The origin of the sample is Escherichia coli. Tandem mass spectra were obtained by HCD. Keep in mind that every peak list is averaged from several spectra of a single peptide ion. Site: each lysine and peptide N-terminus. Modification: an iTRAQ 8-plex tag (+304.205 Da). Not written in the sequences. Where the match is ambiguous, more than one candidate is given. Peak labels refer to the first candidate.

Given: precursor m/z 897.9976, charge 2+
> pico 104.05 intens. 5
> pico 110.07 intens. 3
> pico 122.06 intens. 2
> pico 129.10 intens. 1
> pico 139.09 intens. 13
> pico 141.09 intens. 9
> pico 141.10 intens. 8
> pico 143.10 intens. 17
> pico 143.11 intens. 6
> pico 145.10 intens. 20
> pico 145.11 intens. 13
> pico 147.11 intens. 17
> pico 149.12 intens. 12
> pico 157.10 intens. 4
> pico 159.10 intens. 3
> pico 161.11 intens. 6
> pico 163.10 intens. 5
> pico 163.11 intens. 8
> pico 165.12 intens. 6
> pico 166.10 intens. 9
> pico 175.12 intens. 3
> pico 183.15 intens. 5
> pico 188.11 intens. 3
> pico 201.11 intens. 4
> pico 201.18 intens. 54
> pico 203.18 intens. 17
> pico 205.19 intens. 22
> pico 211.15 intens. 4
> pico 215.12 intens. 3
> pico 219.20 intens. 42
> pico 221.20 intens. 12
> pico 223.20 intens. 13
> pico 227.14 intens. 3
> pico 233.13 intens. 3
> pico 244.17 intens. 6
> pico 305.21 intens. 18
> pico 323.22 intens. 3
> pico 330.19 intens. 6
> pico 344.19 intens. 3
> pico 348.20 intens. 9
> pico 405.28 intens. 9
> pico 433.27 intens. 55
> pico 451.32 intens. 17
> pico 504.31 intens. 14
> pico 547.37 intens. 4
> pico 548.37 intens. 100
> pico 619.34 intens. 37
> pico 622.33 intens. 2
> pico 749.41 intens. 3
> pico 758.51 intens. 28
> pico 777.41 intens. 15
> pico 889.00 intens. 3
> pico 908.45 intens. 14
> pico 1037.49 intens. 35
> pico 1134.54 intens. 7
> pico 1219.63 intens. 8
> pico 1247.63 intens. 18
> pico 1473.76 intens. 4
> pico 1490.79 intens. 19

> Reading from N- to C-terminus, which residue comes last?
That is lysine (K).

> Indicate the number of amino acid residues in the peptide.
Number of residues: 11.

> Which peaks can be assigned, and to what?
104.05: immonium M | 183.15: internal PL-28 | 211.15: internal PL | 305.21: whole tag | 405.28: a1 | 433.27: b1 | 451.32: y1 | 504.31: b2 | 548.37: y2 | 619.34: b3 | 749.41: a5 | 758.51: y4 | 777.41: b5 | 889.00: p-18^2+ | 908.45: b6 | 1037.49: b7 | 1134.54: b8 | 1219.63: a9 | 1247.63: b9

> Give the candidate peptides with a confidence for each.
QADGTMEPLPK, secure, 99%